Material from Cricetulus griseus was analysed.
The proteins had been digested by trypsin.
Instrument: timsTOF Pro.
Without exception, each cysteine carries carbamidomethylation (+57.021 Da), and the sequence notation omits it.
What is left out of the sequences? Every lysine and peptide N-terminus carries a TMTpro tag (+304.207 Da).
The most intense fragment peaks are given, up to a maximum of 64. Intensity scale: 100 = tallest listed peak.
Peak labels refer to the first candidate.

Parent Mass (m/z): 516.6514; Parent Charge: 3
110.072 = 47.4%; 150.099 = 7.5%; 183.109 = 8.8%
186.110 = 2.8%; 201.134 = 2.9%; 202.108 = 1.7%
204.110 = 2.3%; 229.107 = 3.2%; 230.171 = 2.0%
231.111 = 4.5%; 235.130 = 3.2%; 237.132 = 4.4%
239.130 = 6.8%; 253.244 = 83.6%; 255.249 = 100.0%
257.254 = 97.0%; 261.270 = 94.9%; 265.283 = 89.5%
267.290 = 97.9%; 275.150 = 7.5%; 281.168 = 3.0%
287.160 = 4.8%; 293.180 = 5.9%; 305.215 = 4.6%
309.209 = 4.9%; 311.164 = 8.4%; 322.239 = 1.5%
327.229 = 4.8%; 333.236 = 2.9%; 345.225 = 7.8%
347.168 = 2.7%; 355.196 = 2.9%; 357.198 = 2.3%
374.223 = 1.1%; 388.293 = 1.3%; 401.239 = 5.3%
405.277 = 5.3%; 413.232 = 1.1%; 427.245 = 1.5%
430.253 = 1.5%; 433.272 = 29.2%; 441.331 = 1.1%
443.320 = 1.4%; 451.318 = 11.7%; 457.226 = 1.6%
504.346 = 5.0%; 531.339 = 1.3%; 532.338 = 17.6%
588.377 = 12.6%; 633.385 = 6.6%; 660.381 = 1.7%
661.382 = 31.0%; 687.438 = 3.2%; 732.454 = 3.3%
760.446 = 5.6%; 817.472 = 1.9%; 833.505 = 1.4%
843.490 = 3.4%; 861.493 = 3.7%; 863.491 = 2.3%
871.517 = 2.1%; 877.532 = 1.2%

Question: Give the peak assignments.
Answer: [(110.072, "imm. H"), (305.215, "cleaved tag"), (405.277, "a1"), (433.272, "b1"), (451.318, "y1"), (504.346, "a2"), (532.338, "b2"), (588.377, "y2"), (633.385, "a3"), (661.382, "b3"), (687.438, "y3"), (732.454, "a4"), (760.446, "b4"), (833.505, "a5"), (843.490, "b5-H2O"), (861.493, "b5")]

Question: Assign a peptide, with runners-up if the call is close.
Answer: QVEVTVHK (prob. 0.99)

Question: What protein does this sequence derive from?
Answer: Plectin (PLEC, Q9JI55), residues 743 to 750; the same sequence is also encoded elsewhere (other genes: 1).

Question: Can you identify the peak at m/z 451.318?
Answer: m/z 451.318 corresponds to y1, i.e. the last residue (K), charge 1+.